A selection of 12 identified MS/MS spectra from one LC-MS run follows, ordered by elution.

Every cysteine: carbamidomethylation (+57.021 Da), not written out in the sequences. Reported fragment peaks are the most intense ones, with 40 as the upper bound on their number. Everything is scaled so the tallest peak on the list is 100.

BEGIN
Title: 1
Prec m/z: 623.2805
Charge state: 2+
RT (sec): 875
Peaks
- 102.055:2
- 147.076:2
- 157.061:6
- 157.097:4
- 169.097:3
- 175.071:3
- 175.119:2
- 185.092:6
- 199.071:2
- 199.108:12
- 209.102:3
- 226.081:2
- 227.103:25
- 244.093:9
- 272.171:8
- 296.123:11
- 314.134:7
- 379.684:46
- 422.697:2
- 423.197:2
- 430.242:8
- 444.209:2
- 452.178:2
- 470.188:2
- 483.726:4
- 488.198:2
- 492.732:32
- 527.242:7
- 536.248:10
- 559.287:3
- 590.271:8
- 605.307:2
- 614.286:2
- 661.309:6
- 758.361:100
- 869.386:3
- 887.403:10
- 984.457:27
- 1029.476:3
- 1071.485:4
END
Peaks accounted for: [(102.06, "Imm-E"), (147.08, "a2"), (157.06, "b2-H2O"), (157.10, "int SP-CO"), (169.10, "int PA"), (175.07, "b2"), (175.12, "y1"), (185.09, "int SP"), (199.11, "int TP"), (227.10, "int PE"), (244.09, "b3-H2O"), (272.17, "y2"), (296.12, "int SPE-H2O"), (314.13, "int SPE"), (379.68, "y7++"), (430.24, "y4"), (444.21, "y8++"), (470.19, "b5-H2O"), (483.73, "y9-H2O++"), (488.20, "b5"), (492.73, "y9++"), (527.24, "y10-H2O++"), (536.25, "y10++"), (590.27, "y5"), (661.31, "y6"), (758.36, "y7"), (869.39, "y8-H2O"), (887.40, "y8"), (984.46, "y9"), (1071.49, "y10")]
Best match: SSSPEPACGTPR [high]
Molecular formula: C49H80N16O20S
Neutral mass: 1244.546 Da
Residues the ladder does not order: G9-T10

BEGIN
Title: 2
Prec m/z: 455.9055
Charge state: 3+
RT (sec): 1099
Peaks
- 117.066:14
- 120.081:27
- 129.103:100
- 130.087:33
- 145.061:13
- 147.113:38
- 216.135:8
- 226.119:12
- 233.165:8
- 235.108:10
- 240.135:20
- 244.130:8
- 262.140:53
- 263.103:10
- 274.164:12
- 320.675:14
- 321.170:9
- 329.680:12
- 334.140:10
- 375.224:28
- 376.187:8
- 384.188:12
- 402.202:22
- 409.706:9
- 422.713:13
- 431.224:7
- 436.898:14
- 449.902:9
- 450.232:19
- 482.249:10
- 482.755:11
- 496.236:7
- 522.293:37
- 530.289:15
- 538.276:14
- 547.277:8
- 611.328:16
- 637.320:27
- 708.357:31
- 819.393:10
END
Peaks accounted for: [(117.07, "a2"), (120.08, "Imm-F"), (129.10, "y1-H2O"), (130.09, "y1-NH3"), (145.06, "b2"), (147.11, "y1"), (216.14, "int SK"), (235.11, "int DF-CO"), (244.13, "y2-H2O"), (262.14, "y2"), (263.10, "int DF"), (320.68, "b6-H2O++"), (321.17, "b6-NH3++"), (329.68, "b6++"), (334.14, "int ADF"), (375.22, "y3"), (376.19, "int DFL"), (384.19, "b4-H2O"), (402.20, "b4"), (409.71, "y7-H2O++"), (422.71, "b8++"), (436.90, "y11+++"), (449.90, "p-H2O+++"), (450.23, "p-NH3+++"), (482.76, "y8++"), (522.29, "y4"), (530.29, "b5"), (538.28, "y9-H2O++"), (547.28, "y9++"), (611.33, "y10++"), (637.32, "y5"), (708.36, "y6"), (819.39, "y7-NH3")]
Best match: GSKEKQADFLDK [high]
Molecular formula: C59H96N16O21
Neutral mass: 1364.695 Da
Residues the ladder does not order: none

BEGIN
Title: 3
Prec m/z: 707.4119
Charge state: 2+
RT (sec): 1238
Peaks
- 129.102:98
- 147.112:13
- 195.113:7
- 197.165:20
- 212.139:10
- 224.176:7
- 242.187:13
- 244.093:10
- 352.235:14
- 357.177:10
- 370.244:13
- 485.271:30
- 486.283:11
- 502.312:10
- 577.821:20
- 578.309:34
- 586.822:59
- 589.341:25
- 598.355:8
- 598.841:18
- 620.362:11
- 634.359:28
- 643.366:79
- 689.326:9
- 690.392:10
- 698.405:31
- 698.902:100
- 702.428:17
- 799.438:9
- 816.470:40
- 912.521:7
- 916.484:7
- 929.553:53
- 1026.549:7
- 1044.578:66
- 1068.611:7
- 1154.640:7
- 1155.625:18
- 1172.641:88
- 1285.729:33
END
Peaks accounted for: [(129.10, "y1-H2O"), (147.11, "y1"), (224.18, "b2-H2O"), (242.19, "b2"), (244.09, "int QD"), (352.24, "b3-H2O"), (357.18, "int IQD"), (370.24, "b3"), (485.27, "b4"), (502.31, "y4"), (577.82, "y10-H2O++"), (578.31, "y10-NH3++"), (586.82, "y10++"), (589.34, "y5"), (598.36, "b5"), (598.84, "b10++"), (634.36, "b11++"), (643.37, "y11++"), (698.41, "p-H2O++"), (698.90, "p-NH3++"), (702.43, "y6"), (799.44, "y7-NH3"), (816.47, "y7"), (912.52, "b8"), (929.55, "y8"), (1044.58, "y9"), (1068.61, "b9"), (1154.64, "y10-H2O"), (1172.64, "y10"), (1285.73, "y11")]
Best match: KIQDLNLSRQAK [high]
Molecular formula: C60H108N20O19
Neutral mass: 1412.809 Da
Residues the ladder does not order: none

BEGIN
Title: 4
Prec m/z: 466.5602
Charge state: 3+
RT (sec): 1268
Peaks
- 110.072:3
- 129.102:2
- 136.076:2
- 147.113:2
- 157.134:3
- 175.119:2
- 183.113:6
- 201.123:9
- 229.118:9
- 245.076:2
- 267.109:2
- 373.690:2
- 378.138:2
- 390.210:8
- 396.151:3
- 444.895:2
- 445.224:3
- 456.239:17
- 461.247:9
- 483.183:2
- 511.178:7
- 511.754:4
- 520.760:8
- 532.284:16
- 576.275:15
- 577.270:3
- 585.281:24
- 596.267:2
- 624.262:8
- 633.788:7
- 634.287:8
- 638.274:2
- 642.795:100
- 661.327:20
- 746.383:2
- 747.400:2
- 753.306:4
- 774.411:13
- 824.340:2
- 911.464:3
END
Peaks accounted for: [(110.07, "Imm-H"), (175.12, "y1"), (201.12, "a2"), (229.12, "b2"), (245.08, "int DE"), (267.11, "int EH"), (378.14, "int EEH-H2O"), (390.21, "y3"), (396.15, "int EEH"), (456.24, "y8++"), (461.25, "y4"), (511.18, "int DEEH"), (511.75, "y9-H2O++"), (520.76, "y9++"), (532.28, "y5"), (576.28, "y10-H2O++"), (585.28, "y10++"), (596.27, "a5"), (624.26, "b5"), (633.79, "y11-H2O++"), (634.29, "y11-NH3++"), (642.80, "y11++"), (661.33, "y6"), (774.41, "y7"), (911.46, "y8")]
Best match: LDEEHLEAASQR [high]
Molecular formula: C57H92N18O23
Neutral mass: 1396.659 Da
Residues the ladder does not order: S10-Q11

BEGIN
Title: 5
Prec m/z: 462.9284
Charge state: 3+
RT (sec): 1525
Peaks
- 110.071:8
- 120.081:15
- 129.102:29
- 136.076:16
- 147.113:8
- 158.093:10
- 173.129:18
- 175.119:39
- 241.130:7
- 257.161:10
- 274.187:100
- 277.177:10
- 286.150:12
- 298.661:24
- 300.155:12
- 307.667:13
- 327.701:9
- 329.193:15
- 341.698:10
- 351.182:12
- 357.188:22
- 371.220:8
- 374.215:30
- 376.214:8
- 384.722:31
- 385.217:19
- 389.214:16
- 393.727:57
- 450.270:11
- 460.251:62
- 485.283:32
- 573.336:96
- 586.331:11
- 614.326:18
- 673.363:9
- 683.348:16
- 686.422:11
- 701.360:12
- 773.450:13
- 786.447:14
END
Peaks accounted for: [(158.09, "y1-NH3"), (175.12, "y1"), (257.16, "y2-NH3"), (274.19, "y2"), (286.15, "b2"), (298.66, "b5-H2O++"), (300.16, "int LAD"), (307.67, "b5++"), (329.19, "a3"), (351.18, "b6++"), (357.19, "b3"), (389.21, "y3"), (460.25, "y4"), (485.28, "b4"), (573.34, "y5"), (586.33, "a5"), (614.33, "b5"), (673.36, "a6"), (683.35, "b6-H2O"), (686.42, "y6"), (701.36, "b6"), (773.45, "y7")]
Best match: REAKESILADVR [high]
Molecular formula: C58H103N19O20
Neutral mass: 1385.763 Da
Residues the ladder does not order: R1-E2

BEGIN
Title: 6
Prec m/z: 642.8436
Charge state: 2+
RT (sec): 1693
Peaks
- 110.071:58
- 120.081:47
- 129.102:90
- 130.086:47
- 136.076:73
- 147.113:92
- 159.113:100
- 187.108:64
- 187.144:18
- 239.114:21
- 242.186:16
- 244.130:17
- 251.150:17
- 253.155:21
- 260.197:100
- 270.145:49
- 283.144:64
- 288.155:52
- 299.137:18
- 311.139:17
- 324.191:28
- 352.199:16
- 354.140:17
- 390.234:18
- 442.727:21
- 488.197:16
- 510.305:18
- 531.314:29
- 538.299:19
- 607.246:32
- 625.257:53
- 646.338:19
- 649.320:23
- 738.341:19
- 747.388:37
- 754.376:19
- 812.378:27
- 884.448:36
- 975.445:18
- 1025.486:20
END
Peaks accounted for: [(110.07, "Imm-H"), (129.10, "y1-H2O"), (130.09, "y1-NH3"), (147.11, "y1"), (159.11, "a2"), (187.11, "b2"), (239.11, "int HT"), (242.19, "y2-H2O"), (251.15, "int LH"), (260.20, "y2"), (270.15, "b3-H2O"), (288.16, "b3"), (352.20, "int TLH"), (354.14, "int HTD"), (442.73, "y8++"), (510.31, "a5"), (531.31, "y5"), (538.30, "b5"), (646.34, "y6"), (747.39, "y7"), (754.38, "b7"), (884.45, "y8"), (1025.49, "b10")]
Best match: SVTLHTDVGDIK [high]
Molecular formula: C55H93N15O20
Neutral mass: 1283.673 Da
Residues the ladder does not order: S1-V2, V8-D10

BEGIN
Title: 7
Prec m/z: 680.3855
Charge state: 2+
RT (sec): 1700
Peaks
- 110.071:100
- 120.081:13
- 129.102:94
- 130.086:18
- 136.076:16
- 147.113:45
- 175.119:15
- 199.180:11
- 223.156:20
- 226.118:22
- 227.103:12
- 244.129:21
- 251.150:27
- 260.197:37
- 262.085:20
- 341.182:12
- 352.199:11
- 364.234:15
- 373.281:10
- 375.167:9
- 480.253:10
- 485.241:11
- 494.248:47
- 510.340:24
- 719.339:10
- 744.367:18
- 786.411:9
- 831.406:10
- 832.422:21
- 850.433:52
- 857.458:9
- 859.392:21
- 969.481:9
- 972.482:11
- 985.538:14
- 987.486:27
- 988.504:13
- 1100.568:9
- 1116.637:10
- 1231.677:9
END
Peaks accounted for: [(110.07, "Imm-H"), (129.10, "y1-H2O"), (130.09, "y1-NH3"), (136.08, "Imm-Y"), (147.11, "y1"), (223.16, "int LH-CO"), (226.12, "b2-H2O"), (227.10, "b2-NH3"), (244.13, "b2"), (251.15, "int LH"), (260.20, "y2"), (352.20, "int TLH"), (364.23, "int LHI"), (373.28, "y3"), (485.24, "b9-H2O++"), (494.25, "b9++"), (510.34, "y4"), (719.34, "b7-H2O"), (832.42, "b8-H2O"), (850.43, "b8"), (969.48, "b9-H2O"), (987.49, "b9"), (1100.57, "b10"), (1116.64, "y10"), (1231.68, "y11")]
Best match: KDAGTYTLHIIK [high]
Molecular formula: C62H102N16O18
Neutral mass: 1358.756 Da
Residues the ladder does not order: A3-L8

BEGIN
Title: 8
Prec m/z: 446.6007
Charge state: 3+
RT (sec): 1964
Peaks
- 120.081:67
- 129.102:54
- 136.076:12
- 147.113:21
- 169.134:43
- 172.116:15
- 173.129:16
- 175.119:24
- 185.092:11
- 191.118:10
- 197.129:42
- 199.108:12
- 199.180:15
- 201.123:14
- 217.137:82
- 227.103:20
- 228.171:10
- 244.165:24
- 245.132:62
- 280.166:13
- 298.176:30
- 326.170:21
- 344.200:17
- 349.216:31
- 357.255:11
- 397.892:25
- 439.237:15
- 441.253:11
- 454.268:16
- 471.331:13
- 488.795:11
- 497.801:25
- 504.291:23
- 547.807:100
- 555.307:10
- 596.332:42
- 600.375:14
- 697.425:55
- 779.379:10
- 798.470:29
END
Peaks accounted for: [(129.10, "y1-H2O"), (147.11, "y1"), (169.13, "int VP-CO"), (173.13, "int VT-CO"), (197.13, "int VP"), (199.11, "int TP"), (201.12, "int VT"), (217.14, "a2"), (227.10, "int PE"), (228.17, "int VK"), (244.17, "y2"), (245.13, "b2"), (280.17, "int PVT-H2O"), (298.18, "int PVT"), (326.17, "int PEV"), (344.20, "b3"), (349.22, "y6++"), (441.25, "b4"), (454.27, "int PEVK"), (471.33, "y4"), (488.80, "y9-H2O++"), (497.80, "y9++"), (600.38, "y5"), (697.43, "y6"), (798.47, "y7")]
Best match: MLVPVTPEVKPK [high]
Molecular formula: C62H108N14O16S
Neutral mass: 1336.780 Da
Residues the ladder does not order: M1-L2, V9-K10

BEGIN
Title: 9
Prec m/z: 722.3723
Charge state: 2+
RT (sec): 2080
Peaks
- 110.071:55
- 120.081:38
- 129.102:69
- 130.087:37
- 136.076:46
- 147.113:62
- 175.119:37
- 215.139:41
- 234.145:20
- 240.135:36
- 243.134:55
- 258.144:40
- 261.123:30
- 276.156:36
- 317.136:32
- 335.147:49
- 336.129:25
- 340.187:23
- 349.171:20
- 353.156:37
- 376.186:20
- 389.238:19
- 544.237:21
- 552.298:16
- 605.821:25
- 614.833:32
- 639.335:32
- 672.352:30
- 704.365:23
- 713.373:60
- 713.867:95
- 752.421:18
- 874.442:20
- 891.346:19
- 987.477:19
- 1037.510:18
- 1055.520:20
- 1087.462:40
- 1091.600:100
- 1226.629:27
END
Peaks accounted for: [(110.07, "Imm-H"), (129.10, "y1-H2O"), (130.09, "y1-NH3"), (136.08, "Imm-Y"), (147.11, "y1"), (215.14, "int EI-CO"), (243.13, "int EI"), (258.14, "y2-H2O"), (276.16, "y2"), (335.15, "b3-H2O"), (336.13, "b3-NH3"), (340.19, "int PEI"), (353.16, "b3"), (389.24, "y3"), (552.30, "y4"), (605.82, "y10-H2O++"), (614.83, "y10++"), (639.34, "y5"), (713.37, "p-H2O++"), (713.87, "p-NH3++"), (752.42, "y6"), (874.44, "b8-H2O"), (1037.51, "b9-H2O"), (1055.52, "b9"), (1091.60, "y9")]
Best match: QSHPEIISYLEK [fairly high]
Molecular formula: C65H102N16O21
Neutral mass: 1442.730 Da
Residues the ladder does not order: Q1-S2, P4-I6

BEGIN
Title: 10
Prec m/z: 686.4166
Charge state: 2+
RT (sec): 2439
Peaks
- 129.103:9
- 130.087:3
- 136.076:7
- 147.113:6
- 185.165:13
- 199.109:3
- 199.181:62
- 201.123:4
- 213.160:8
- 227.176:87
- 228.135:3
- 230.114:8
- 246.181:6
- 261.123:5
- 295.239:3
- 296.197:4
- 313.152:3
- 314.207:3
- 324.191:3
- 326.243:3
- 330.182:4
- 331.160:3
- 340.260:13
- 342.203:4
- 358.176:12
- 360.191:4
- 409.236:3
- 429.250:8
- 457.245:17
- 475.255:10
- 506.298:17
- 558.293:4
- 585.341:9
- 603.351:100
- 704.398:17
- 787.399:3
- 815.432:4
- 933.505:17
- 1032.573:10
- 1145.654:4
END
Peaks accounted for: [(129.10, "y1-H2O"), (130.09, "y1-NH3"), (136.08, "Imm-Y"), (147.11, "y1"), (185.17, "int IV-CO"), (199.11, "int TP"), (199.18, "a2"), (201.12, "int VT"), (213.16, "int IV"), (227.18, "b2"), (230.11, "int TQ"), (246.18, "y2"), (261.12, "int PY"), (296.20, "int IVT-H2O"), (313.15, "int TQT-H2O"), (314.21, "int IVT"), (326.24, "int LIV"), (331.16, "int TQT"), (340.26, "b3"), (358.18, "int PPY"), (360.19, "int PYV"), (457.25, "int PPYV"), (506.30, "y4"), (603.35, "y5"), (704.40, "y6"), (815.43, "y7-NH3"), (933.51, "y8"), (1032.57, "y9"), (1145.65, "y10")]
Best match: ILIVTQTPPYVK [high]
Molecular formula: C66H110N14O17
Neutral mass: 1370.819 Da
Residues the ladder does not order: T5-Q6, P9-Y10

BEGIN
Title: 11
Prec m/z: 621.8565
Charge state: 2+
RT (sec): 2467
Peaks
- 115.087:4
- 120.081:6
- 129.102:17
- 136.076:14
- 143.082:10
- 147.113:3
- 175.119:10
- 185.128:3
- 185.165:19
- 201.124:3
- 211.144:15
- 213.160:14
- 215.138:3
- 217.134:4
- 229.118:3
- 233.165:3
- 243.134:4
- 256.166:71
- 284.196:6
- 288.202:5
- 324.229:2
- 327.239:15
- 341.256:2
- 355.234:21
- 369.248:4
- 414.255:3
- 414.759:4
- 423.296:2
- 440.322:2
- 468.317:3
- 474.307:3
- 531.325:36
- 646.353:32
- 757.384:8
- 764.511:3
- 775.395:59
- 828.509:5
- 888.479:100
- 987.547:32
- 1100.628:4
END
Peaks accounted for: [(115.09, "a2"), (143.08, "b2"), (175.12, "y1"), (185.13, "int AL"), (185.17, "int LV-CO"), (213.16, "int LV"), (215.14, "int LE-CO"), (243.13, "int LE"), (256.17, "b3"), (284.20, "int ALV"), (288.20, "y2"), (327.24, "a4"), (355.23, "b4"), (440.32, "a5"), (468.32, "b5"), (474.31, "y4"), (531.33, "y5"), (646.35, "y6"), (757.38, "y7-H2O"), (775.40, "y7"), (888.48, "y8"), (987.55, "y9"), (1100.63, "y10")]
Best match: AALVLEDGSVLR [high]
Molecular formula: C54H95N15O18
Neutral mass: 1241.698 Da
Residues the ladder does not order: S9-V10

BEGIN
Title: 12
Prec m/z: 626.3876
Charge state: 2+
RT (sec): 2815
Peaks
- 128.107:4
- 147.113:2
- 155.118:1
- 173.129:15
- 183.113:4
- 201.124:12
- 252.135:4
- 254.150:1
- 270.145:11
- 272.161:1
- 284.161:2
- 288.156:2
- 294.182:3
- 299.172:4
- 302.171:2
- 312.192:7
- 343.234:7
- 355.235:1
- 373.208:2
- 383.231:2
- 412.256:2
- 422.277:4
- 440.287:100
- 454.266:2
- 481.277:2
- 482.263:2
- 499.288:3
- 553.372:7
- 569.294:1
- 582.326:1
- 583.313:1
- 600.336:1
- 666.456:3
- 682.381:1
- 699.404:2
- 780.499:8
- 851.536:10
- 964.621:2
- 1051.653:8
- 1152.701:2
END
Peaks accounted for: [(147.11, "y1"), (173.13, "a2"), (183.11, "b2-H2O"), (201.12, "b2"), (254.15, "int SLA-H2O"), (270.15, "b3-H2O"), (272.16, "int SLA"), (284.16, "int TSL-H2O"), (288.16, "b3"), (294.18, "int PPV"), (299.17, "int LAN"), (302.17, "int TSL"), (343.23, "y3"), (373.21, "int TSLA"), (383.23, "b4-H2O"), (412.26, "int LANL"), (422.28, "y4-H2O"), (440.29, "y4"), (454.27, "b5-H2O"), (553.37, "y5"), (569.29, "b6-NH3"), (666.46, "y6"), (682.38, "b7-NH3"), (699.40, "b7"), (780.50, "y7"), (851.54, "y8"), (964.62, "y9"), (1051.65, "y10"), (1152.70, "y11")]
Best match: VTSLANLIPPVK [high]
Molecular formula: C58H102N14O16
Neutral mass: 1250.761 Da
Residues the ladder does not order: P10-V11

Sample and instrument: Experimental condition: run type: standard. Method used for fragmentation: HCD. Material: synthetic peptides.